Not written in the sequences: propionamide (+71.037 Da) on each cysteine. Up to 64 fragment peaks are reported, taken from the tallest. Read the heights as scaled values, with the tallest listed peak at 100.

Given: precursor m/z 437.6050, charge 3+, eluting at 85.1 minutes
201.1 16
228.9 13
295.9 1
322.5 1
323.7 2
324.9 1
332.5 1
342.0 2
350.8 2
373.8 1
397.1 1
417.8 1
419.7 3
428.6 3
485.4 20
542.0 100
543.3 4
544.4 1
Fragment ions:
428.6,y7 2+
485.4,y8 2+ +I
542.0,y9 2+ +I
419.7,y7-H2O 2+
201.1,a2
Top candidate: DIIIRPLITEK
Chance of being right: 90%
PTMs: none | Calculated monoisotopic mass: 1309.7969 Da | Mass error: -2.9 ppm | Species: Eubacterium maltosivorans | Precursor neutral mass: 1309.793 Da | Order not fixed by the main ion series: D1-I2, R5-K11

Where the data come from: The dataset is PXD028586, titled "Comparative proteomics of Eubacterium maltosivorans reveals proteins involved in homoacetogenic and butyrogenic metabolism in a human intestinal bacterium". Sample organism: Eubacterium maltosivorans. Recorded for this sample: material: cells; time: late exponential phase. The protease here was trypsin. The instrument in this experiment was LTQ Orbitrap; ions were fragmented by CID. Low-resolution MS/MS; allow 0.5 m/z on fragment masses.